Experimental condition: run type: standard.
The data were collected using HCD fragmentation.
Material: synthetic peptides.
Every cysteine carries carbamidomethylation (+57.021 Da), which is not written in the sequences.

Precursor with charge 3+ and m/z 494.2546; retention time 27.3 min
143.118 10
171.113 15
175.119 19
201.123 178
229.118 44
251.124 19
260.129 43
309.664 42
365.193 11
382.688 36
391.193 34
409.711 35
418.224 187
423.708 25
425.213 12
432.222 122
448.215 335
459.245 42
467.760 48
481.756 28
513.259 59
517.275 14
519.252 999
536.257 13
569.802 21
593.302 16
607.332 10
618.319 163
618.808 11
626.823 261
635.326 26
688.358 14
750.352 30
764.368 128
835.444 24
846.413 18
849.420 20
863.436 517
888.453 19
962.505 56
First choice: DINLHGNVVAGSER
Reliability: near certain
Monoisotopic mass: 1479.7430 Da
Mass error: -0.7 ppm
Share of listed intensity explained: 88%
Bond coverage: 10 of 13
Annotation: 143.118 = int(VA-CO); 171.113 = int(VA); 175.119 = y1+; 201.123 = a2+; 229.118 = b2+; 251.124 = y5-H2O++; 260.129 = y5++; 309.664 = y6++; 365.193 = int(NLH); 382.688 = b7++; 391.193 = y3+; 423.708 = b8-NH3++; 432.222 = b8++; 448.215 = y4+; 481.756 = b9++; 513.259 = y10++; 517.275 = b10++; 519.252 = y5+; 569.802 = y11++; 593.302 = b5+; 618.319 = y6+; 626.823 = y12++; 764.368 = b7+; 835.444 = a8+; 846.413 = b8-NH3+; 863.436 = b8+; 888.453 = y9+; 962.505 = b9+